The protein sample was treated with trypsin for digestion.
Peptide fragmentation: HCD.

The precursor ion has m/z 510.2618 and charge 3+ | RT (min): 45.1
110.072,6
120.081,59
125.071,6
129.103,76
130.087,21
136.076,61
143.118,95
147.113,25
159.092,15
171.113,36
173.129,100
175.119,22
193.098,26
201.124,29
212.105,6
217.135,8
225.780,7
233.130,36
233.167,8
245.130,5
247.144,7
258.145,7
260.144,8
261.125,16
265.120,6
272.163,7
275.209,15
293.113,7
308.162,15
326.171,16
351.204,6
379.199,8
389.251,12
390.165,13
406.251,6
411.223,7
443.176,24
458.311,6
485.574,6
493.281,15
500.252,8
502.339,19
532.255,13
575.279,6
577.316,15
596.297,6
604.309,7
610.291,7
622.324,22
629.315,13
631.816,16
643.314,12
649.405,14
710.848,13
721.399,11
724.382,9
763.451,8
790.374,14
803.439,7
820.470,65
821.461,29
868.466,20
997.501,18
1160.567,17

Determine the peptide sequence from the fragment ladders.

The 3+ precursor at m/z 510.2618 corresponds to a neutral mass of 1527.764 Da.

With water plus a proton (19.018) as the starting point, the y ladder from the C-terminus reads:
y1 147.113: +128.095 = K
y2 275.209: +128.096 = K
y3 406.251: +131.042 = M
y4 493.281: +87.030 = S
y5 622.324: +129.043 = E
y6 721.399: +99.075 = V
y7 868.466: +147.067 = F
y8 997.501: +129.035 = E
y9 1160.567: +163.066 = Y
The gap from the last y ion to the whole peptide (MH+) is 368.20, which corresponds to a gap, not read here

Reading from the N-terminal end, the b series starts at a proton (1.007):
b2 171.113: +170.106 = perhaps A + V, or G + L/I (order unknown)
b3 272.163: +101.050 = T

The complement of y 1160.567 lies 97.05 from b 272.163: P

The steps fix <gap 170.106>TPYEFVESMKK, where a mass stands for residues that they leave open.

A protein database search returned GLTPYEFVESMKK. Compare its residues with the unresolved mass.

- GL: calculated 170.106, observed 170.106
Calculated mass 1527.764 Da; observed 1527.764 Da.

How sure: 0.99
Ions assigned: y1 = 147.113, y2 = 275.209, y3 = 406.251, y4 = 493.281, y4++ = 247.144, y5 = 622.324, y6 = 721.399, y7 = 868.466, y8 = 997.501, y9 = 1160.567, y10++ = 629.315, b2 = 171.113, b3 = 272.163, y1-H2O = 129.103, y1-NH3 = 130.087, y5-H2O = 604.309, b4-H2O = 351.204, b6-H2O = 643.314, b7-H2O = 790.374, a2 = 143.118, int(PYE) = 390.165, immonium F = 120.081, immonium Y = 136.076
Probable co-eluting peptide: SLGNFITIR (2+), giving y1 = 175.119, b2 = 201.124, b3 = 258.145, y3 = 389.251, y4 = 502.339, y5 = 649.405, y6 = 763.451, y7 = 820.470